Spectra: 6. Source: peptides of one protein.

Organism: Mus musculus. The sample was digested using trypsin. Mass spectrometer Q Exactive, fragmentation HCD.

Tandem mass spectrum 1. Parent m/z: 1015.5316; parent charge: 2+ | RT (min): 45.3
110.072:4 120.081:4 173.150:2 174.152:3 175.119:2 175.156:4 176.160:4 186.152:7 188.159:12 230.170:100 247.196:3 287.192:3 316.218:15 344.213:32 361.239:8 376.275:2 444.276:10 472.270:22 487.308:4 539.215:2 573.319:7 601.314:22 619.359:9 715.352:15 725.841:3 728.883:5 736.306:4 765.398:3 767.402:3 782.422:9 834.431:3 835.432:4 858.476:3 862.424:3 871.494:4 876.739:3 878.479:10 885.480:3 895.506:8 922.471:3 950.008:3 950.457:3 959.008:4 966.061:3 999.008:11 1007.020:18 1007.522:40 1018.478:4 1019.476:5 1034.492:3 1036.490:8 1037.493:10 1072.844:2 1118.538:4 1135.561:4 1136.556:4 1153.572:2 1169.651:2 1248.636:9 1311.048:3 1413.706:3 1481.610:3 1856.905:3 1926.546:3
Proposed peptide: [TMT6plex]-NQENFSSVLYK[TMT6plex]EN
How sure: high, 99%
Fragment ions:
120.08: imm. F
230.17: whole tag
316.22: a1
344.21: b1
444.28: a2
472.27: b2
487.31: internal K[TMT6plex]E
573.32: a3
601.31: b3
619.36: y3
715.35: b4
765.40: y4-17
782.42: y4
834.43: a5
862.42: b5
878.48: y5-17
895.51: y5
1007.02: p-17^2
1007.52: p-17^2+i
1018.48: b7-18
1019.48: b7-18+i
1036.49: b7
1037.49: b7+i
1118.54: b8-17
1135.56: b8
1136.56: b8+i
1248.64: b9

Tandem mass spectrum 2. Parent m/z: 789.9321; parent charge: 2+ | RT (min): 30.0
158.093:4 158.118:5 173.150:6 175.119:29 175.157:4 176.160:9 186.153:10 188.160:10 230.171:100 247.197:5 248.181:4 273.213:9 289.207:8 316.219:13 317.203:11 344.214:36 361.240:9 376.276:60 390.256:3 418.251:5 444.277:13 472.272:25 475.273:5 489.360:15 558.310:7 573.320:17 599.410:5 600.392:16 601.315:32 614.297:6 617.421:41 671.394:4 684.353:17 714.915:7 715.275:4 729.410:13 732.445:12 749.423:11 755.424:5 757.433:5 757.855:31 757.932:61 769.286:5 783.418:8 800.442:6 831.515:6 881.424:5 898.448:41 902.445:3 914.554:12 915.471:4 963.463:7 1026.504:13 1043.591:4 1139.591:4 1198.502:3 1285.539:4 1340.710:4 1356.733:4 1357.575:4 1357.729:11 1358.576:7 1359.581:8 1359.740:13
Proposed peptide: [TMT6plex]-NQEM[Oxidation]VN[Deamidated]QIK[TMT6plex]
How sure: high, 99%
Fragment ions:
230.17: whole tag
316.22: a1
344.21: b1
376.28: y1
444.28: a2
472.27: b2
489.36: y2
573.32: a3
599.41: y3-18
600.39: y3-17
601.32: b3
617.42: y3
684.35: b4-64
732.45: y4
757.93: p-64^2
783.42: b5-64
831.52: y5
898.45: b6-64
914.55: y6-64
1026.50: b7-64
1043.59: y7-64
1139.59: b8-64

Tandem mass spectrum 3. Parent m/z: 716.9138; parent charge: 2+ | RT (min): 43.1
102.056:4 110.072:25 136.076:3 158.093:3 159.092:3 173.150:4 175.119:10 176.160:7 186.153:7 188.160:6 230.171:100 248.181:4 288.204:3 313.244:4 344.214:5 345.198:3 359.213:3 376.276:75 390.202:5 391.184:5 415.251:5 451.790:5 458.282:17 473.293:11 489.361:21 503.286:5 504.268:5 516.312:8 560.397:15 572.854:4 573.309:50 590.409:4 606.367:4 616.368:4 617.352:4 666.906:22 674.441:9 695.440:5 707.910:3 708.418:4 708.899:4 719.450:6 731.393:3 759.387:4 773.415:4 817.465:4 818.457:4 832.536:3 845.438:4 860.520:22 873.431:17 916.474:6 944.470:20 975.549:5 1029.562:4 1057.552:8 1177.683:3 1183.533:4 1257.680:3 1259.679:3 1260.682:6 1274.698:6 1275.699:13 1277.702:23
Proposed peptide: [TMT6plex]-K[Succinyl]DWNAIK[TMT6plex]
How sure: fairly high, 90%
Fragment ions:
159.09: imm. W
230.17: whole tag
376.28: y1
458.28: b1
489.36: y2
560.40: y3
573.31: b2
674.44: y4
707.91: p-18^2
708.42: p-18^2+i
731.39: a3
759.39: b3
845.44: a4
860.52: y5
873.43: b4
916.47: a5
944.47: b5
975.55: y6
1029.56: a6
1057.55: b6

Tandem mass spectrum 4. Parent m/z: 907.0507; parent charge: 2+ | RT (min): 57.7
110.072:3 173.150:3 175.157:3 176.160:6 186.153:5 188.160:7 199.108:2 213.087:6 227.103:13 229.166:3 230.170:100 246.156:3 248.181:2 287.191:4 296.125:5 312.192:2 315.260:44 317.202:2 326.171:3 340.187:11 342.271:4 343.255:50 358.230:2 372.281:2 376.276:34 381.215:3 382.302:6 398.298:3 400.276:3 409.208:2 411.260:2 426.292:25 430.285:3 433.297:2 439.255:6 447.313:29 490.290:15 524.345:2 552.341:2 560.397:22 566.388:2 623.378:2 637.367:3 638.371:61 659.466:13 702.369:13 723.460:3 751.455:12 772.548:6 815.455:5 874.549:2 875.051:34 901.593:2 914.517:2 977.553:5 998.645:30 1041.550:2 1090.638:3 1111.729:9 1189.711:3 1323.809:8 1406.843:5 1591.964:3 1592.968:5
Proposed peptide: [TMT6plex]-IM[Oxidation]PDIPEIVLAK[TMT6plex]
How sure: high, 99%
Fragment ions:
199.11: internal PE-28
213.09: internal PD
227.10: internal PE
230.17: whole tag
315.26: a1
326.17: internal PDI
340.19: internal IPE
343.26: b1
376.28: y1
426.29: b2-64
430.29: y2-17
439.26: internal PEIV
447.31: y2
490.29: b2
552.34: internal PEIVL
560.40: y3
623.38: internal PEIVLA
638.37: b4-64
659.47: y4
702.37: b4
751.46: b5-64
772.55: y5
815.46: b5
875.05: p-64^2
901.59: y6
977.55: b7-64
998.65: y7
1041.55: b7
1090.64: b8-64
1111.73: y8
1189.71: b9-64
1323.81: y10
1406.84: y11-64

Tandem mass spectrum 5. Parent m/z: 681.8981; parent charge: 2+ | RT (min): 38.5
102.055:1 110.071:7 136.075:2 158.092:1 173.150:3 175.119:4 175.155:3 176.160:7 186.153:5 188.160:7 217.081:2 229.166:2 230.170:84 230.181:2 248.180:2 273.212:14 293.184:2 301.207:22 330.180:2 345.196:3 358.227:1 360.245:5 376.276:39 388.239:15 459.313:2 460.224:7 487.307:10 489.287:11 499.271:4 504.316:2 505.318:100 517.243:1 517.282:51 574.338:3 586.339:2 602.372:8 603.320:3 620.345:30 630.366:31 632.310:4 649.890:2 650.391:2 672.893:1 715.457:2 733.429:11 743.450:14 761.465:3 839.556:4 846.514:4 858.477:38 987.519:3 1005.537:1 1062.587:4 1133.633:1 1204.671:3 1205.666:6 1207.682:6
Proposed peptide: [TMT6plex]-ASEILN[Deamidated]EK[TMT6plex]
How sure: high, 99%
Fragment ions:
102.06: imm. E
217.08: internal SE
230.17: whole tag
273.21: a1
301.21: b1
360.25: a2
376.28: y1
388.24: b2
487.31: y2-18
489.29: a3
499.27: b3-18
505.32: y2
517.28: b3
602.37: a4
603.32: y3-17
620.35: y3
630.37: b4
672.89: p-18^2
715.46: a5
733.43: y4
743.45: b5
846.51: y5
858.48: b6
987.52: b7
1062.59: y7

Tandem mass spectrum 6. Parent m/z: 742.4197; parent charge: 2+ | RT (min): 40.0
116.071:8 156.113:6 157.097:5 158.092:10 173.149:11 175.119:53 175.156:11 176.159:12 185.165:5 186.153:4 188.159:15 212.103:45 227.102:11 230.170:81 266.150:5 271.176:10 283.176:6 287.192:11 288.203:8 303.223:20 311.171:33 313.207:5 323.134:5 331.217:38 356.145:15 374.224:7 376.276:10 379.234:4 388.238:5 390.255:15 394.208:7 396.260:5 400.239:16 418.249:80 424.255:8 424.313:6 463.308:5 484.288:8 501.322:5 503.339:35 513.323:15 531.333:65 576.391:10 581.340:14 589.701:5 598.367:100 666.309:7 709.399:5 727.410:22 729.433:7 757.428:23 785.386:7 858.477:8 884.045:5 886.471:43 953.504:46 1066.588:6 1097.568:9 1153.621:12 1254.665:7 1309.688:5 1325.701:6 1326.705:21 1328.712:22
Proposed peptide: [TMT6plex]-TSLPEEPNVIR
How sure: high, 99%
Fragment ions:
158.09: y1-17
175.12: y1
212.10: internal PN
227.10: internal PE
230.17: whole tag
271.18: y2-17
288.20: y2
303.22: a1
311.17: internal PNV
331.22: b1
356.15: internal PEE
390.26: a2
400.24: b2-18
418.25: b2
424.26: internal PNVI
484.29: y4-17
503.34: a3
513.32: b3-18
531.33: b3
581.34: y5-17
598.37: y5
666.31: internal PEEPNV
709.40: y6-18
727.41: y6
729.43: a5
757.43: b5
858.48: a6
886.47: b6
953.50: y8
1066.59: y9
1097.57: b8
1153.62: y10

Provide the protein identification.
Nebulin (Neb, A0A571BF58).